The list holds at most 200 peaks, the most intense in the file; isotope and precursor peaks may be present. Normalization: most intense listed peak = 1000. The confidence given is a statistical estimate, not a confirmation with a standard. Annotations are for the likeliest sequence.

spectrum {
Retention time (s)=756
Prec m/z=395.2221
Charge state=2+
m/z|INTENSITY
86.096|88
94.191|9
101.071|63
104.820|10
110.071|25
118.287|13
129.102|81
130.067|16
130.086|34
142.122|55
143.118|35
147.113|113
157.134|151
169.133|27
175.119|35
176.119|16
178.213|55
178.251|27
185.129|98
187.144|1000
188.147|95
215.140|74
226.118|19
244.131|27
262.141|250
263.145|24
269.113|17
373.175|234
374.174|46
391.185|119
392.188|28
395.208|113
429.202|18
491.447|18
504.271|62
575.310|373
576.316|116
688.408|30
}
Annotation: imm L/I (86.096), y1-H2O+ (129.102), y1-NH3+ (130.086), y1+ (147.113), int IA-CO (157.134), int IA (185.129), a2+ (187.144), a2+ M+1 (188.147), b2+ (215.140), y2-H2O+ (244.131), y2+ (262.141), y2+ M+1 (263.145), y3-H2O+ (373.175), y3+ (391.185), y3+ M+1 (392.188), int AIED (429.202), y4+ (504.271), y5+ (575.310), y5+ M+1 (576.316)
Peptide candidates:
  TIAIEDK	0.99
Modifications: none | Calculated mass: 788.4280 Da | Cleavages seen: 5 of 6 | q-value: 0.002 | Protein: Heat shock protein 22 (HSP22, A0A096ZSN4) | Location: 161-167

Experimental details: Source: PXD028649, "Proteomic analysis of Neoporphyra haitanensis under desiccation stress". organism=Pyropia haitanensis. The study asks how the intertidal red alga Neoporphyra haitanensis responds at the protein level to desiccation and rehydration cycling. Thalli were air-dried to set relative water contents and then rehydrated. These runs compare fully hydrated thalli with thalli dried to 5% relative water content, using label-free proteomics. Experimental condition: material: thalli; treatment: desiccation to 5% relative water content. Peptides were generated by digestion with trypsin. Acquired on Orbitrap Fusion Lumos with HCD.